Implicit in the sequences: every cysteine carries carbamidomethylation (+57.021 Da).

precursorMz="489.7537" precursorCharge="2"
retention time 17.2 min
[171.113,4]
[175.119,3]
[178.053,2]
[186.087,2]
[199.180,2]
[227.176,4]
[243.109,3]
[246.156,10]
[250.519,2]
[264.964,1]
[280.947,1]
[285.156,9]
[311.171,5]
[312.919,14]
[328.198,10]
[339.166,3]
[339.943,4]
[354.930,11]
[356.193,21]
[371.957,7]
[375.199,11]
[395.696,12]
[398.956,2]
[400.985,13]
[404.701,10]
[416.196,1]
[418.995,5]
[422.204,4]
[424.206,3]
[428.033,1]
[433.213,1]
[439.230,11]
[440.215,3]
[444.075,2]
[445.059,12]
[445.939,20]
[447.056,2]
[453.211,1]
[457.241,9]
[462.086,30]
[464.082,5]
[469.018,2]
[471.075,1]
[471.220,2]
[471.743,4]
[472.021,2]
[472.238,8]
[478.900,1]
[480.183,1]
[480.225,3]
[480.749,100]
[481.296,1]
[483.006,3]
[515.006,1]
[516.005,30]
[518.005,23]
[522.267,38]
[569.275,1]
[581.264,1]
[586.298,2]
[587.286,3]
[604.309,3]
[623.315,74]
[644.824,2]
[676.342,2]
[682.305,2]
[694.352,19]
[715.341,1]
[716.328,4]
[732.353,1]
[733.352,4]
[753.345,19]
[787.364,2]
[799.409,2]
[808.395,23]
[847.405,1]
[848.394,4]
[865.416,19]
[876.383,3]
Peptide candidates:
#1 IGNATFEAR - 0.99
Modified residues: none | Elemental formula: C42H67N13O14 | Theoretical neutral mass: 977.4930 Da | Precursor error: -0.2 ppm | Backbone bonds with an ion: 8 of 8 | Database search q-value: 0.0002 | Protein match: Putative 2-hydroxyacid dehydrogenase SAV2305 (SAV2305, Q99RW8) | Protein positions: 284-292
Peak assignments:
mz,ion
175.119,y1 +R
246.156,y2 +A
375.199,y3 +E
522.267,y4 +F
623.315,y5 +T
694.352,y6 +A
808.395,y7 +N
404.701,y7^2+
865.416,y8 +G
433.213,y8^2+
171.113,b2 +IG
285.156,b3 +N
356.193,b4 +A
457.241,b5 +T
604.309,b6 +F
733.352,b7 +E
676.342,y6-H2O
395.696,y7-H2O^2+
847.405,y8-H2O
848.394,y8-NH3
424.206,y8-H2O^2+
339.166,b4-NH3
439.230,b5-H2O
440.215,b5-NH3
586.298,b6-H2O
587.286,b6-NH3
715.341,b7-H2O
716.328,b7-NH3
787.364,b8-NH3
328.198,a4
480.749,precursor-H2O^2+
186.087,internal NA
243.109,internal GNA

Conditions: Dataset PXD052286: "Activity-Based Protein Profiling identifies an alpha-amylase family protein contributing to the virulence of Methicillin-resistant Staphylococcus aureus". The analysed material came from Staphylococcus aureus. Recorded for this sample: strain: USA300 JE2; material: cells; medium: tryptic soy agar with 100 mM MgCl2; time: 24 h growth; extract: streptavidin enrichment of probe-labelled proteins. Digest: trypsin. These are CID spectra acquired on LTQ Orbitrap.